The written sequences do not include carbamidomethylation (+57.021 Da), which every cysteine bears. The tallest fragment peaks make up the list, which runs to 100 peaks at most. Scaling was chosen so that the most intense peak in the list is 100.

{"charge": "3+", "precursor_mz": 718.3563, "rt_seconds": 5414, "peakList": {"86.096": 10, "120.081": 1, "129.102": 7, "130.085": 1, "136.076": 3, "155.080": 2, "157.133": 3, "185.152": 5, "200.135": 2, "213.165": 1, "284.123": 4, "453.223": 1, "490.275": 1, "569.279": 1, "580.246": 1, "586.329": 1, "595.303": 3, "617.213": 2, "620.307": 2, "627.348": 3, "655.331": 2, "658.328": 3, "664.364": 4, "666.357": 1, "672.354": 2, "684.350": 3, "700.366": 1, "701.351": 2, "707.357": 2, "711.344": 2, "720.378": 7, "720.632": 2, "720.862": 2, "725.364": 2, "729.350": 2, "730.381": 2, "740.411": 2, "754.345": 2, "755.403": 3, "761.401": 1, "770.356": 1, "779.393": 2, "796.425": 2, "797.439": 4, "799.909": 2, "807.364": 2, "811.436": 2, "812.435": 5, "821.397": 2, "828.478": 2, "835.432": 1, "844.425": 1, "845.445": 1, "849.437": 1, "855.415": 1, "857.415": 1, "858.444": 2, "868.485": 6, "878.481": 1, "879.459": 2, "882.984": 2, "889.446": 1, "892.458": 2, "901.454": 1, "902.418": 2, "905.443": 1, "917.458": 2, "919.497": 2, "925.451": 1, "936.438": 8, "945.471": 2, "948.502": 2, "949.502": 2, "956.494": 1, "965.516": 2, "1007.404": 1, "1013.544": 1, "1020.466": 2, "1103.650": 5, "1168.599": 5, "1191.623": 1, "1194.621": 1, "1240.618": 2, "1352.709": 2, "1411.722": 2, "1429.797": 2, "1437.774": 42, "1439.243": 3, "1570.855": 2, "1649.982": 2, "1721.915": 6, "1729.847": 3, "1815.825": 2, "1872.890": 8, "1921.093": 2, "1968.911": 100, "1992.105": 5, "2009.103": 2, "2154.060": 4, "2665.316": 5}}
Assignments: immonium L/I (86.096); immonium F (120.081); y1-H2O (129.102); y1-NH3 (130.085); immonium Y (136.076); a2 (157.133); internal PGE (284.123); y11++ (620.307); y6 (664.364); y13-H2O++ (725.364); y7 (811.436); y17++ (936.438); y8 (948.502); y19++ (1020.466); y10 (1168.599); y12 (1352.709); y18 (1968.911)
Putative peptide: LAPGESMDLAGYHFIFEGAK
Confidence: 90%
Mods: none
Molecular formula: C99H145N23O29S
Theoretical neutral mass: 2152.0299 Da
Precursor mass error: +8.0 ppm
Cleavages seen: 9 of 19
Precursor neutral mass: 2152.047 Da

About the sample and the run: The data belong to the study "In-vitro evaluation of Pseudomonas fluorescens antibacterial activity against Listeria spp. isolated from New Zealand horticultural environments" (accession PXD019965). Sample source (organism): Pseudomonas fluorescens. Sample details: material: cells; medium: BHI broth; time: 24 h growth; extract: whole-cell lysate, tryptic digest. The enzyme used for digestion was trypsin. The experiment used TripleTOF 6600 as its mass spectrometer.